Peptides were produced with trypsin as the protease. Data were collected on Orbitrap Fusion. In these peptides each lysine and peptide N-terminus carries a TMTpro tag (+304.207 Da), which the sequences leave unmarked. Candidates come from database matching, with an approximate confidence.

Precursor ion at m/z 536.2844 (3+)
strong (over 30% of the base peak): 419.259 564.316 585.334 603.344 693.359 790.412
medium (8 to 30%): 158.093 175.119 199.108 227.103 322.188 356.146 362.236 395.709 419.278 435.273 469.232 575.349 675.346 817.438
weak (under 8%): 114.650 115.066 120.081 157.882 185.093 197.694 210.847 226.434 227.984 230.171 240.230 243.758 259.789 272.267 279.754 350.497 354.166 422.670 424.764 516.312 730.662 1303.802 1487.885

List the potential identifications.
  GGPSVDPEELFR, 99%

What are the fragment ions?
120.081 = immonium F | 158.093 = y1-17 | 175.119 = y1 | 185.093 = internal-PS | 199.108 = internal-PE-28 | 227.103 = internal-PE | 322.188 = y2 | 356.146 = internal-PEE | 362.236 = b1 | 395.709 = y6^2+ | 419.259 = b2 | 435.273 = y3 | 469.232 = internal-PEEL | 516.312 = b3 | 564.316 = y4 | 575.349 = a4 | 585.334 = b4-18 | 603.344 = b4 | 675.346 = y5-18 | 693.359 = y5 | 790.412 = y6 | 817.438 = b6

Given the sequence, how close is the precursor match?
From the calculated m/z, 536.2847, an error of -0.6 ppm follows.

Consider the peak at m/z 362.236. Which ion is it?
The peak at m/z 362.236 comes from b1, that is, the first residue (G), charge 1+.